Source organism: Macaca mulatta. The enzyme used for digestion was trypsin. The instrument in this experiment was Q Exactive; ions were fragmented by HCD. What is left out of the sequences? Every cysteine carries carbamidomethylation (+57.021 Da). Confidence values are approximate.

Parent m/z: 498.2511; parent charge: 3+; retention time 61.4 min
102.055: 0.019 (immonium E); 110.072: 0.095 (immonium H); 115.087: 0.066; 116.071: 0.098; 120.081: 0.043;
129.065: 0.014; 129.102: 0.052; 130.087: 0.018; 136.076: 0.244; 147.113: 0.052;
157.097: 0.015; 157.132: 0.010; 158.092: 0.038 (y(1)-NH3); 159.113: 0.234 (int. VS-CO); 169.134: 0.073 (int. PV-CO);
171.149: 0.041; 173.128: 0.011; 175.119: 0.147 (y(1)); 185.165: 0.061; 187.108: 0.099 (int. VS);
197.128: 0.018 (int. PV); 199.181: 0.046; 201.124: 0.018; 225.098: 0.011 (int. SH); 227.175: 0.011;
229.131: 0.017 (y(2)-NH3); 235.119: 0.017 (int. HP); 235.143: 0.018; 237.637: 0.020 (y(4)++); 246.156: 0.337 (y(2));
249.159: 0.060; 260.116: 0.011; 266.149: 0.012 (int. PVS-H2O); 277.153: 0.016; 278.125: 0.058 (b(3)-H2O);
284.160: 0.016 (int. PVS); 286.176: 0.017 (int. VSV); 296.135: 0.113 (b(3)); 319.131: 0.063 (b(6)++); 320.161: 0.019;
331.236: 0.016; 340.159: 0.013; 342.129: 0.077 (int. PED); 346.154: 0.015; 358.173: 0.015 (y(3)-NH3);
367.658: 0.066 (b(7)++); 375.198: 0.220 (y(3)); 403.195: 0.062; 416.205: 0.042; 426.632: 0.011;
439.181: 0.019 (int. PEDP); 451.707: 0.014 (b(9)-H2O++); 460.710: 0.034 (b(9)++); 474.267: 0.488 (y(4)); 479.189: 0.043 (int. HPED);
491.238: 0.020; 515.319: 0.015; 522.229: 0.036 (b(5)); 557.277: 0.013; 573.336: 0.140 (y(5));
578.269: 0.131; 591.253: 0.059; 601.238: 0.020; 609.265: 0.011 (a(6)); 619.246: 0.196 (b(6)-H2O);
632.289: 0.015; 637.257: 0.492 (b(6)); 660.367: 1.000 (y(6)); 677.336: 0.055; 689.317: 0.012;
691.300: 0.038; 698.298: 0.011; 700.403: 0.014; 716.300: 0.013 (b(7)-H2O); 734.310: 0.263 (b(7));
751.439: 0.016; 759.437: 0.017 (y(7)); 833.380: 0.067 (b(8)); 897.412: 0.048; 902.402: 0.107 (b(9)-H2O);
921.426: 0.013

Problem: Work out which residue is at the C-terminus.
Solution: Arginine, i.e. R.

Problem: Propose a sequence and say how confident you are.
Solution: ASHPEDPVSVVEAR
Estimated confidence: 0.99

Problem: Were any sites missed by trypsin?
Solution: No missed cleavages.

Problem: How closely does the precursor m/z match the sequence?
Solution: Error in ppm: -0.2 (calculated m/z 498.2512).

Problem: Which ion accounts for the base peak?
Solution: m/z 660.367 is identified as y(6), representing the last 6 residues (SVVEAR), charge 1+.

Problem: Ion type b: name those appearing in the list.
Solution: b3, b5, b6, b7, b8 and b9.